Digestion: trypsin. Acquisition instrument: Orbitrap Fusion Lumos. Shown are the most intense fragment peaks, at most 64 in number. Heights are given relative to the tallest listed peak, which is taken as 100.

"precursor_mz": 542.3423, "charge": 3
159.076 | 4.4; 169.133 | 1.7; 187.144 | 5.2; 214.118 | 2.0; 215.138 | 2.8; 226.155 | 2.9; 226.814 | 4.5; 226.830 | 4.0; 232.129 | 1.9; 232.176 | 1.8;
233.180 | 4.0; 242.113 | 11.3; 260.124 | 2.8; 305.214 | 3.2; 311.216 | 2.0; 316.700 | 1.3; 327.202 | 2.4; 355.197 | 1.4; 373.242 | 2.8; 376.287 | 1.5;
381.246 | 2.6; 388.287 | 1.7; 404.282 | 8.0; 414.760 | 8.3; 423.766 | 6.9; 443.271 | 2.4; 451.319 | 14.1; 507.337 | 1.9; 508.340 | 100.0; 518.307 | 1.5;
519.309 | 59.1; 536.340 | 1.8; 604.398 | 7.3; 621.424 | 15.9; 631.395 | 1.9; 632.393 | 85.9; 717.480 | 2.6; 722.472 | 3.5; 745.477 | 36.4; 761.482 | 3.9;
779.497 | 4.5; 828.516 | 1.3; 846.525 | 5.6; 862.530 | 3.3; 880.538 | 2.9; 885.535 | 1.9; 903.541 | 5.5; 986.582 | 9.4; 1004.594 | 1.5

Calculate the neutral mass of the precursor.
Neutral mass = 3 × (m/z − 1.00728) = 1624.005 Da.

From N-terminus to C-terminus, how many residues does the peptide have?
Residues: 10.

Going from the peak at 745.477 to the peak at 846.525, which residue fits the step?
A difference of 101.048 is observed; it matches threonine (T), residue mass 101.048.

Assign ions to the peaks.
y1 at 451.319; y2 at 508.340; y3 at 621.424; y3++ at 311.216; y4 at 722.472; y5 at 779.497; y6 at 880.538; b1 at 404.282; b2 at 519.309; b3 at 632.393; b4 at 745.477; b5 at 846.525; b6 at 903.541; b7 at 1004.594; y5-H2O at 761.482; y5-H2O++ at 381.246; y6-H2O at 862.530; b5-H2O at 828.516; b6-H2O at 885.535; b7-H2O at 986.582; a1 at 376.287; a3 at 604.398; a4 at 717.480; precursor-H2O+++ at 536.340; internal TG at 159.076; internal IT-CO at 187.144; internal IT at 215.138; internal TGT-H2O at 242.113; internal TGT at 260.124; cleaved tag at 305.214

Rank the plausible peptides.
{"(tmtpro)-VDIITGTLGK(tmtpro)": "99%"}

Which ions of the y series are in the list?
y1, y2, y3, y4, y5 and y6.

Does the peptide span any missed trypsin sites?
Zero.